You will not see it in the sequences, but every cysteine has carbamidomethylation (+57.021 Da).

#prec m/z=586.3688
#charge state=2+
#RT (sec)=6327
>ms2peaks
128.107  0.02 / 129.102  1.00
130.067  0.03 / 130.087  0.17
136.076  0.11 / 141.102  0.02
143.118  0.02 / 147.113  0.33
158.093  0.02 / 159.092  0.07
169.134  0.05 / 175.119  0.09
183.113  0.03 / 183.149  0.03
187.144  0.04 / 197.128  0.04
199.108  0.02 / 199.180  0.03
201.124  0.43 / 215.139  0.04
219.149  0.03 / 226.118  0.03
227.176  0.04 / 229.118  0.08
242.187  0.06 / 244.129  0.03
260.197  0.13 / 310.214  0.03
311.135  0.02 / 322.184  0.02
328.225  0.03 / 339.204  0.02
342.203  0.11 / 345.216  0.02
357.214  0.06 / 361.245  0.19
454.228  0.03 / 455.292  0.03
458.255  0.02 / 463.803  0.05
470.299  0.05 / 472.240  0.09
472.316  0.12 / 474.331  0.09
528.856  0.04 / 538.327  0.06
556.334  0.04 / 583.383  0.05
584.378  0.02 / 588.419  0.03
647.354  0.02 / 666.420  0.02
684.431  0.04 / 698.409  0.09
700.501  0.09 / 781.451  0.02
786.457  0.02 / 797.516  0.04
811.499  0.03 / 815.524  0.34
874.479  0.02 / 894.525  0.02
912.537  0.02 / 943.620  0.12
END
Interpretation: DLKDILITLK [99%]
Modifications: none
Calculated mass: 1170.7224 Da
Matched intensity: 80%
Cleavages seen: 8 of 9
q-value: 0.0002
Annotation: 129.102 [y(1)-H2O]; 130.087 [y(1)-NH3]; 147.113 [y(1)]; 187.144 [int(IT-CO)]; 197.128 [int(IT-H2O)]; 199.180 [int(IL-CO)]; 201.124 [a(2)]; 215.139 [int(IT)]; 227.176 [int(IL)]; 229.118 [b(2)]; 242.187 [y(2)-H2O]; 244.129 [int(KD)]; 260.197 [y(2)]; 310.214 [int(LIT-H2O)]; 328.225 [int(LIT)]; 339.204 [b(3)-H2O]; 342.203 [int(DIL)]; 357.214 [b(3)]; 361.245 [y(3)]; 454.228 [b(4)-H2O]; 463.803 [y(8)-NH3(2+)]; 470.299 [int(LKDI)]; 472.240 [b(4)]; 472.316 [y(8)(2+)]; 474.331 [y(4)]; 528.856 [y(9)(2+)]; 698.409 [b(6)]; 700.501 [y(6)]; 797.516 [y(7)-H2O]; 811.499 [b(7)]; 815.524 [y(7)]; 894.525 [b(8)-H2O]; 912.537 [b(8)]; 943.620 [y(8)]

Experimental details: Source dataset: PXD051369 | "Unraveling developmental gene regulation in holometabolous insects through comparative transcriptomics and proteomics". The material is from Bombyx mori. The sample: material: whole animal; time: egg, freshly laid (white); stage: egg. The protein sample was treated with trypsin for digestion. Spectra from Orbitrap Exploris 480, fragmentation method HCD.